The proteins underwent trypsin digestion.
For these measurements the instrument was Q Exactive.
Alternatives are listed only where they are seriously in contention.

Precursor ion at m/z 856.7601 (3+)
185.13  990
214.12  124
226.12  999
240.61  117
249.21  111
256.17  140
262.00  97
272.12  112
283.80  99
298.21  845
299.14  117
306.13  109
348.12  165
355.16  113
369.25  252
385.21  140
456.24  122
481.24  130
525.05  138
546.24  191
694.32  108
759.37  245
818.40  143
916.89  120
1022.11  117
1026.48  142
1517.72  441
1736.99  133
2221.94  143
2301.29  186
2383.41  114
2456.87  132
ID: ALLAAEGAEPQPQIM[Oxidation]VDGKEEAER [low, 60%]; or other [low, 40%]
Ion assignments: {"PQ internal": 226.12, "b2": 185.13, "b3": 298.21, "y13": 1517.72, "b4": 369.25, "y13++": 759.37, "y7": 818.40, "LAA internal": 256.17, "LAAE internal": 385.21, "EPQ internal": 355.16, "AAE internal": 272.12}